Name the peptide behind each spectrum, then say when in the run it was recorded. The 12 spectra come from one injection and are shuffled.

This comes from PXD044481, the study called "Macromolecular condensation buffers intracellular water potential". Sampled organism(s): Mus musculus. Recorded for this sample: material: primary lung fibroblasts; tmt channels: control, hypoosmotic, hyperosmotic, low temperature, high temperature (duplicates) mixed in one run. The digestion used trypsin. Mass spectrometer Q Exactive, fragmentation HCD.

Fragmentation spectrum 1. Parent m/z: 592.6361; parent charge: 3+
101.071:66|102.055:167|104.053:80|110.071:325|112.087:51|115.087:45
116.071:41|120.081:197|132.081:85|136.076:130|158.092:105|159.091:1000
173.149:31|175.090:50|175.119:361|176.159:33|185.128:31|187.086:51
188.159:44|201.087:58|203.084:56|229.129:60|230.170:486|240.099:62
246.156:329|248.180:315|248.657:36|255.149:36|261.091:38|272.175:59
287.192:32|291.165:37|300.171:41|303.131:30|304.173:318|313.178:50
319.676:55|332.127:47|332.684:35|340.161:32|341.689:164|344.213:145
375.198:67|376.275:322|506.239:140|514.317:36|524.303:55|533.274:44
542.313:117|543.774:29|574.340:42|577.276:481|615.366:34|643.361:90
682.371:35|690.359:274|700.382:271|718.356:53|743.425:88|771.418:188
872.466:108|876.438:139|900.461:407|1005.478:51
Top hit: [TMT6plex]-GGPTTGAEWLAMEAR (0.99)
Ions assigned: 159.09 = imm. W, 230.17 = intact tag, 577.28 = y5, 900.46 = b8, 175.12 = y1, 246.16 = y2, 690.36 = y6, 700.38 = b6, 771.42 = b7, 102.06 = imm. E, 344.21 = b2, 506.24 = y4, 876.44 = y7, 542.31 = b4, 872.47 = a8, 158.09 = y1-NH3, 643.36 = b5, 743.43 = a7, 104.05 = imm. M, 375.20 = y3, 229.13 = y2-NH3, 272.18 = internal WL-CO, 201.09 = internal AE, 203.08 = internal AM, 524.30 = b4-H2O, 1005.48 = y8, 112.09 = imm. R-NH3, 175.09 = internal AM-CO, 332.13 = internal AME, 300.17 = internal WL, 261.09 = internal ME, 514.32 = a4, 682.37 = b6-H2O, 615.37 = a5, 287.19 = b1, 185.13 = internal LA
RT: 114.8 min

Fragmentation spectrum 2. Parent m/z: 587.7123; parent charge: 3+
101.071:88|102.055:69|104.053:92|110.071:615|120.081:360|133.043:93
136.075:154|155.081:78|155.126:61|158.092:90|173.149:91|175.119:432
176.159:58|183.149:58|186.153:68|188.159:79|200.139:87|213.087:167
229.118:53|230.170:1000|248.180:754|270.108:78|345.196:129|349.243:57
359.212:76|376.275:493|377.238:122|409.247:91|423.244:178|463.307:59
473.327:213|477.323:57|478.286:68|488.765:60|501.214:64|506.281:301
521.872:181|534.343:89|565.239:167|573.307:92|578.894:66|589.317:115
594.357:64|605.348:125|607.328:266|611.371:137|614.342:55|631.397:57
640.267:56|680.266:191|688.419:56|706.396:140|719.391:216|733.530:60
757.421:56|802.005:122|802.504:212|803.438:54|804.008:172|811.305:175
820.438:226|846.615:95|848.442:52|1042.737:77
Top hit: [TMT6plex]-FEVNPVLK[TMT6plex]K[TMT6plex] (0.99)
Ions assigned: 230.17 = intact tag, 376.28 = y1, 120.08 = imm. F, 506.28 = b2, 719.39 = b4, 521.87 = y5^2+, 605.35 = b3, 377.24 = b1, 846.62 = y3, 1042.74 = y5, 102.06 = imm. E, 478.29 = a2, 578.89 = y6^2+, 733.53 = y2, 349.24 = a1
RT: 112.9 min

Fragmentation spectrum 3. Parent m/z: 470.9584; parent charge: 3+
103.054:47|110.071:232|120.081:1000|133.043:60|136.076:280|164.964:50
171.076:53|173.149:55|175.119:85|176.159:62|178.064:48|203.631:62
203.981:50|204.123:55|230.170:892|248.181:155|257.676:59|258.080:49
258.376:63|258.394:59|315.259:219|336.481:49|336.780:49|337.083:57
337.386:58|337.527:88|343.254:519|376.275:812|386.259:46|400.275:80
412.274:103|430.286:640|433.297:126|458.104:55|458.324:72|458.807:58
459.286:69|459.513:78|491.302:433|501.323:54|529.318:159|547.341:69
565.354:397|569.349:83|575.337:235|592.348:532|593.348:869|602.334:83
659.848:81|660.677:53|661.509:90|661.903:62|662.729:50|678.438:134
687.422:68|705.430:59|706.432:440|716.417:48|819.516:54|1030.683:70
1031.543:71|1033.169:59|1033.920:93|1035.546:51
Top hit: [TMT6plex]-ISYLLTDK[TMT6plex] (0.99)
Ions assigned: 230.17 = intact tag, 593.35 = b3, 376.28 = y1, 430.29 = b2, 592.35 = y3, 343.25 = b1, 706.43 = b4, 491.30 = y2, 565.35 = a3, 136.08 = imm. Y, 575.34 = b3-H2O, 315.26 = a1, 678.44 = a4, 412.27 = b2-H2O, 687.42 = y4-H2O, 705.43 = y4, 819.52 = b5
RT: 128.4 min

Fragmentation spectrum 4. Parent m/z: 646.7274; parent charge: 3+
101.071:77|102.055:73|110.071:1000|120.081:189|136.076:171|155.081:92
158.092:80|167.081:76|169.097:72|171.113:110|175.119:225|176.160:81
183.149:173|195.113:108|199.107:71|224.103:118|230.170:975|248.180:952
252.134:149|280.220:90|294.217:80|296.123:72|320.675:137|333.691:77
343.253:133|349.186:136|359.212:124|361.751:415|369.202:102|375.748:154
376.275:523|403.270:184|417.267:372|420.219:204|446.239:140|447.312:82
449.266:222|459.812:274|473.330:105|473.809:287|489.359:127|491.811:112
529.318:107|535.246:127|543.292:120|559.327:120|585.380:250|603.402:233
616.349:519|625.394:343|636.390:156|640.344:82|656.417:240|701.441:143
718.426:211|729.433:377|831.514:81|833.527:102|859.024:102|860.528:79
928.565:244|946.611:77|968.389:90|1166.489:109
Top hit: [TMT6plex]-K[TMT6plex]YM[Oxidation]LPLDNLK[TMT6plex] (0.99)
Ions assigned: 230.17 = intact tag, 376.28 = y1, 625.39 = p-CH4SO^3+, 928.57 = y6, 603.40 = y3, 449.27 = b3^2+, 718.43 = y4, 136.08 = imm. Y, 375.75 = b2^2+, 489.36 = y2, 833.53 = b3-CH4SO, 831.51 = y5, 294.22 = b1^2+, 946.61 = b4-CH4SO
RT: 118.1 min

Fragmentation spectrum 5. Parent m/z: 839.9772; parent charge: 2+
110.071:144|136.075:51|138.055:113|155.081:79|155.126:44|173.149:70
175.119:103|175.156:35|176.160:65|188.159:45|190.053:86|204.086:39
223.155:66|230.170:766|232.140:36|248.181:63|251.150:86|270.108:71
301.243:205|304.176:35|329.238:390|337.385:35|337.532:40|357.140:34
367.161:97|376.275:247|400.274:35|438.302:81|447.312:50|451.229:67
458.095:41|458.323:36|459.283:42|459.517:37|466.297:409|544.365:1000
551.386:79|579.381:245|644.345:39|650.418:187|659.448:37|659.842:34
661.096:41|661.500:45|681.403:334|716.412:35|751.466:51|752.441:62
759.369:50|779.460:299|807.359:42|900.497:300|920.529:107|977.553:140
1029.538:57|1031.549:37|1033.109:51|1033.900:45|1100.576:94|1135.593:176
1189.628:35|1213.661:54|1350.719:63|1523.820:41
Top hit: [TMT6plex]-VHLAEPSGDPAK[TMT6plex] (0.99)
Ions assigned: 544.37 = y3, 230.17 = intact tag, 466.30 = b2, 329.24 = b1, 900.50 = y7, 779.46 = b5, 376.28 = y1, 579.38 = b3, 301.24 = a1, 650.42 = b4, 1135.59 = b9, 110.07 = imm. H, 1100.58 = y9, 251.15 = internal HL, 438.30 = a2, 551.39 = a3, 270.11 = internal GDP, 451.23 = internal HLAE, 223.16 = internal HL-CO, 1350.72 = y11, 1029.54 = y8, 1213.66 = y10, 751.47 = a5, 447.31 = y2, 716.41 = y5, 357.14 = internal PSGD
RT: 70.5 min

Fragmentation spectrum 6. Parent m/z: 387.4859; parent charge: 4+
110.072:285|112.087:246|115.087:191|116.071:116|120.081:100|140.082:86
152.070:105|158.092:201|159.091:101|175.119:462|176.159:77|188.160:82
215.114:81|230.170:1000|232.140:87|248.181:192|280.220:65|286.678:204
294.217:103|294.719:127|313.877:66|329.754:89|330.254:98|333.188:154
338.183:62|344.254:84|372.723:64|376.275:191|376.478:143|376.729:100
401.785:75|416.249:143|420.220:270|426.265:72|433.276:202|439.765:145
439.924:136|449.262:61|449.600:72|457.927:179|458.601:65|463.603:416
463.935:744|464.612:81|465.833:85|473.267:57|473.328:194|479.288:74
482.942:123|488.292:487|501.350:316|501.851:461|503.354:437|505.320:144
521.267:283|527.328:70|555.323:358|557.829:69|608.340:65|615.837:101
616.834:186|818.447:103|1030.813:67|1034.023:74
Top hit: [TMT6plex]-WRPK[TMT6plex]TSTGR (0.99)
Ions assigned: 230.17 = intact tag, 488.29 = y7^2+, 175.12 = y1, 555.32 = b2-NH3, 521.27 = y5, 420.22 = y4, 112.09 = imm. R-NH3, 286.68 = b2^2+, 158.09 = y1-NH3, 333.19 = y3, 439.77 = y6^2+, 505.32 = b4-NH3^2+, 416.25 = b1, 159.09 = imm. W, 232.14 = y2, 215.11 = y2-NH3, 479.29 = y7-H2O^2+, 557.83 = y8-NH3^2+
RT: 53.7 min

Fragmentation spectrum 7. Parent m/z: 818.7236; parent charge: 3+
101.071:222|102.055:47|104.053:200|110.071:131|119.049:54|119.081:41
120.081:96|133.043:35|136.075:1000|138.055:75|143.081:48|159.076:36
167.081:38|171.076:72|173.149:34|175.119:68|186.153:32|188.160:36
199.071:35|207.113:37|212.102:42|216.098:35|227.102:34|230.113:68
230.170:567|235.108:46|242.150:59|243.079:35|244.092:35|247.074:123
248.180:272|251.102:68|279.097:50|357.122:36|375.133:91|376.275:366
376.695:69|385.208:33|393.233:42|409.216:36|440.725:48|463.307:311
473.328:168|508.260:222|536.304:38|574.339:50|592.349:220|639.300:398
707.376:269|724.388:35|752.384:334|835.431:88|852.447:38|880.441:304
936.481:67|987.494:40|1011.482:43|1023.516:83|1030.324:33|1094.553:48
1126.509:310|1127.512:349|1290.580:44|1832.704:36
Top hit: [TMT6plex]-YDMLQMDYAASTQDESK[TMT6plex] (0.99)
Ions assigned: 136.08 = imm. Y, 230.17 = intact tag, 639.30 = b3, 376.28 = y1, 1127.51 = b7 iso1, 752.38 = b4, 463.31 = y2, 1126.51 = b7, 880.44 = b5, 707.38 = y4, 101.07 = imm. Q, 508.26 = b2, 592.35 = y3, 104.05 = imm. M, 247.07 = internal DM, 375.13 = internal QMD, 835.43 = y5, 1023.52 = y7, 251.10 = internal DY-CO, 230.11 = internal TQ, 936.48 = y6, 242.15 = internal LQ, 279.10 = internal DY, 574.34 = y3-H2O, 143.08 = internal AA, 1094.55 = y8, 102.06 = imm. E, 235.11 = internal YA, 1011.48 = b6, 212.10 = internal TQ-H2O, 393.23 = b1, 852.45 = a5, 207.11 = internal YA-CO, 159.08 = internal AS, 409.22 = y5-H2O^2+, 724.39 = a4, 244.09 = internal QD, 216.10 = internal QD-CO
RT: 117.6 min

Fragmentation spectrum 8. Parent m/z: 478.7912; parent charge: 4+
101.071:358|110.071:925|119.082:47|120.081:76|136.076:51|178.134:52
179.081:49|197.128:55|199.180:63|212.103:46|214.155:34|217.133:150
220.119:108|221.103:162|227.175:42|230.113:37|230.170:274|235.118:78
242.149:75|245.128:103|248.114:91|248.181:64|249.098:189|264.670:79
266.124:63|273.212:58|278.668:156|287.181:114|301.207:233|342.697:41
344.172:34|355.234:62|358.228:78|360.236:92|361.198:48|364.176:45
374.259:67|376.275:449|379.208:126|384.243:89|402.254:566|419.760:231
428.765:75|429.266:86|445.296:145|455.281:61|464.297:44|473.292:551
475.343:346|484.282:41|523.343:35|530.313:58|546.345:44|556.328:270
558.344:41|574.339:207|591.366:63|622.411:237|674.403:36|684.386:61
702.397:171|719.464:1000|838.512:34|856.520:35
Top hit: [TMT6plex]-ATATQLLQHPFVK[TMT6plex] (0.99)
Ions assigned: 719.46 = y4, 110.07 = imm. H, 402.25 = b2, 473.29 = b3, 376.28 = y1, 101.07 = imm. Q, 475.34 = y2, 230.17 = intact tag, 556.33 = b4-H2O, 622.41 = y3, 301.21 = b1, 574.34 = b4, 702.40 = b5, 217.13 = internal PF-CO, 445.30 = a3, 379.21 = internal LQH, 245.13 = internal PF, 360.24 = y4^2+, 384.24 = b2-H2O, 235.12 = internal HP, 120.08 = imm. F, 428.77 = y5^2+, 242.15 = internal QL, 374.26 = a2, 199.18 = internal LL-CO, 266.12 = internal QH, 355.23 = internal QLL, 455.28 = b3-H2O, 684.39 = b5-H2O, 273.21 = a1, 212.10 = internal TQ-H2O, 546.35 = a4, 227.18 = internal LL, 484.28 = y6-NH3^2+, 230.11 = internal TQ, 674.40 = a5, 856.52 = y5, 214.16 = internal QL-CO
RT: 116.2 min

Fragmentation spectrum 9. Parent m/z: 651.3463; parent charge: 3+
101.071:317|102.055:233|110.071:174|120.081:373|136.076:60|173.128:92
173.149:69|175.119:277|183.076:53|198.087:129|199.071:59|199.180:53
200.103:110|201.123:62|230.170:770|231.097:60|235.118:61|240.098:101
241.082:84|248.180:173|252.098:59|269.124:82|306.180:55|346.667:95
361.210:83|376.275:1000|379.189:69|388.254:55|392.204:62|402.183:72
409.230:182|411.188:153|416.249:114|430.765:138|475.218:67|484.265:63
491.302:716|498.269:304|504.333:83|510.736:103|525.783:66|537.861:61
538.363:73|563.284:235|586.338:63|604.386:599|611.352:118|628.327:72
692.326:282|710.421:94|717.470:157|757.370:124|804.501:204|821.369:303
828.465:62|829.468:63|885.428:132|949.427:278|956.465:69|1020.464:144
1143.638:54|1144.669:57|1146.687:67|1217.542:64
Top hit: [TMT6plex]-WM[Oxidation]EEQAQSLIDK[TMT6plex] (0.99)
Ions assigned: 376.28 = y1, 230.17 = intact tag, 491.30 = y2, 604.39 = y3, 101.07 = imm. Q, 821.37 = b4, 692.33 = b3, 949.43 = b5, 563.28 = b2, 102.06 = imm. E, 804.50 = y5, 717.47 = y4, 1020.46 = b6, 885.43 = b5-CH4SO, 757.37 = b4-CH4SO, 416.25 = b1, 200.10 = internal QA, 173.13 = internal SL-CO, 628.33 = b3-CH4SO, 956.47 = b6-CH4SO, 1217.54 = b8-H2O, 201.12 = internal SL, 388.25 = a1
RT: 110.7 min

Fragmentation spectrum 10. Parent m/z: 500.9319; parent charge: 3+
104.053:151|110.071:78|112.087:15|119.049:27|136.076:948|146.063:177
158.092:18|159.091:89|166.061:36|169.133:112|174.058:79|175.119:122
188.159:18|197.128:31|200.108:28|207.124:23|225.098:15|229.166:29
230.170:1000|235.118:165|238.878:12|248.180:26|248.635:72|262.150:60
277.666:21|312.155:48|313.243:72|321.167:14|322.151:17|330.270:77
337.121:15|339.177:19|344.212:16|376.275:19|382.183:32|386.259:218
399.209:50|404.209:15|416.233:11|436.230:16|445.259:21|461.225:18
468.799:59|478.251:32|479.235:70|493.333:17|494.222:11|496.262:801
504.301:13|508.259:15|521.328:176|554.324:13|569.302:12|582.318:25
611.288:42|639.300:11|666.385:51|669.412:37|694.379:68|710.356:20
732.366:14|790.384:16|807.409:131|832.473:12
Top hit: [Acetyl]-MYK[TMT6plex]PVDPHSR (0.99)
Ions assigned: 230.17 = intact tag, 136.08 = imm. Y, 496.26 = y4, 146.06 = a1, 521.33 = internal YK[TMT6plex], 235.12 = internal PH, 104.05 = imm. M, 807.41 = y7, 175.12 = y1, 169.13 = internal PV-CO, 174.06 = b1, 110.07 = imm. H, 248.64 = y4^2+, 479.24 = y4-NH3, 694.38 = b3, 262.15 = y2, 666.39 = a3, 399.21 = y3, 312.16 = internal PVD, 611.29 = y5, 669.41 = internal K[TMT6plex]PVD, 478.25 = y4-H2O, 382.18 = y3-NH3, 197.13 = internal PV, 200.11 = y3^2+, 207.12 = internal PH-CO, 710.36 = y6, 339.18 = b3-NH3^2+, 158.09 = y1-NH3, 322.15 = internal PHS, 493.33 = internal YK[TMT6plex]-CO, 790.38 = y7-NH3, 337.12 = b2, 112.09 = imm. R-NH3, 225.10 = internal HS, 404.21 = y7^2+
RT: 62.0 min

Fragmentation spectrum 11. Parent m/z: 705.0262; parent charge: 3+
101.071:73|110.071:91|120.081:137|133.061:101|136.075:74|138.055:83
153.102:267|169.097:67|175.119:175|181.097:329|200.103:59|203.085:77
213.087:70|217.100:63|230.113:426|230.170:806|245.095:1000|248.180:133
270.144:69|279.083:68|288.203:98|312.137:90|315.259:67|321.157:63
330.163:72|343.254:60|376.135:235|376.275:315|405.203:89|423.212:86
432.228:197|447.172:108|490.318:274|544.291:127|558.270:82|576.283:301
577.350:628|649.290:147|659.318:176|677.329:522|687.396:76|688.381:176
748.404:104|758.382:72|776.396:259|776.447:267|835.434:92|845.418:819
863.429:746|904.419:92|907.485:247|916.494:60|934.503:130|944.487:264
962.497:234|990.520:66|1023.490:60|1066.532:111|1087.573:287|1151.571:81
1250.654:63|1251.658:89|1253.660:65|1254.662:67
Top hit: [TMT6plex]-SDGSTVSVPM[Oxidation]MAQSNK[TMT6plex] (0.95)
Ions assigned: 245.10 = internal PM[Oxidation], 845.42 = b7-H2O, 230.17 = intact tag, 863.43 = b7, 577.35 = y3, 677.33 = b5, 376.28 = y1, 576.28 = b4, 1087.57 = y8-CH4SO, 490.32 = y2, 776.45 = y5, 944.49 = b8-H2O, 776.40 = b6, 907.49 = y6, 376.14 = internal PM[Oxidation]M, 962.50 = b8, 432.23 = b2, 688.38 = y4-NH3, 659.32 = b5-H2O, 934.50 = a8, 447.17 = internal PM[Oxidation]MA, 748.40 = a6, 835.43 = a7, 558.27 = b4-H2O, 1151.57 = y8, 203.09 = internal MA, 687.40 = y4-H2O, 101.07 = imm. Q, 758.38 = b6-H2O, 279.08 = internal M[Oxidation]M, 990.52 = y7-CH4SO, 217.10 = internal PM[Oxidation]-CO, 200.10 = internal AQ
RT: 77.5 min

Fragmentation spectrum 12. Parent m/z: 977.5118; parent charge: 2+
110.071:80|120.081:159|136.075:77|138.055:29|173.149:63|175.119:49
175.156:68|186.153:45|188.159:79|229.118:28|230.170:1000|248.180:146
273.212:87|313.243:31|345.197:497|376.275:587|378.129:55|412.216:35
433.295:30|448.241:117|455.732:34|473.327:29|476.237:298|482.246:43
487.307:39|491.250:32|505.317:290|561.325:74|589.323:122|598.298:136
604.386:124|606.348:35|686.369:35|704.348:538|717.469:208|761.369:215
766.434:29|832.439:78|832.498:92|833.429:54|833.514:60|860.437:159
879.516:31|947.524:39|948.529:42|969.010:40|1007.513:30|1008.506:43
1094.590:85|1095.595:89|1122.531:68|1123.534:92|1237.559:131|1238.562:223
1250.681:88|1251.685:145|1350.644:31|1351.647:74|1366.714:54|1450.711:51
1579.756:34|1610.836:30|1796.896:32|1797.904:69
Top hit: [TMT6plex]-DMLDGVFDDLVEK[TMT6plex] (0.99)
Ions assigned: 230.17 = intact tag, 376.28 = y1, 704.35 = b4, 345.20 = b1, 476.24 = b2, 505.32 = y2, 761.37 = b5, 717.47 = y4, 120.08 = imm. F, 860.44 = b6, 1237.56 = b9, 604.39 = y3, 589.32 = b3, 448.24 = a2, 1123.53 = b8 iso1, 832.50 = y5, 1095.60 = y7 iso1, 1250.68 = y9, 1094.59 = y7, 832.44 = a6, 561.33 = a3, 1122.53 = b8, 378.13 = internal FDD, 948.53 = y6 iso1, 969.01 = p-NH3^2+, 947.52 = y6, 487.31 = y2-H2O, 1350.64 = b10, 1007.51 = b7, 229.12 = internal LD
RT: 145.4 min